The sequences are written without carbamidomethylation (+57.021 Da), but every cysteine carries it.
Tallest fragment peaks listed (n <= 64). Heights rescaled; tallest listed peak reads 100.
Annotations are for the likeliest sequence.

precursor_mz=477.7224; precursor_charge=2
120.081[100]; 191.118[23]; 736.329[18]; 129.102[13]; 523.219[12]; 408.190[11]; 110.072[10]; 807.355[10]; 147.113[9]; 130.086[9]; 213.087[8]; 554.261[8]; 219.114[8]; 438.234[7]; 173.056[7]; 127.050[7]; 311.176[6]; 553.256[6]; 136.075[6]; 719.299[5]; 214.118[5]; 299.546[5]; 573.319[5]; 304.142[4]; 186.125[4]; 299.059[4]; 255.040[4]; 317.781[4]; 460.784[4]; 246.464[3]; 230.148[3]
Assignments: {"120.081": "Imm-F", "129.102": "y(1)-H2O", "130.086": "y(1)-NH3", "147.113": "y(1)", "186.125": "int(NV-CO)", "191.118": "a(2)", "214.118": "int(NV)", "219.114": "b(2)", "230.148": "y(2)-H2O", "408.190": "y(3)", "523.219": "y(4)", "719.299": "y(6)-NH3", "736.329": "y(6)"}
Peptide call: FANVDCTK
Reliability: confident, 99%
PTMs: only the fixed ones; Elemental formula: C40H63N11O14S; Share of listed intensity explained: 67%; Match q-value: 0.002; Protein: Succinate dehydrogenase flavoprotein subunit (L292_0875, S7WJL5); Position in protein: 345-352; Organism: Acinetobacter junii

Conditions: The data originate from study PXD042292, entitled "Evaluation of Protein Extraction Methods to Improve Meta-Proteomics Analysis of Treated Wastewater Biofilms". Proteolysis: trypsin. The mass spectrometer used for acquisition was Q Exactive HF.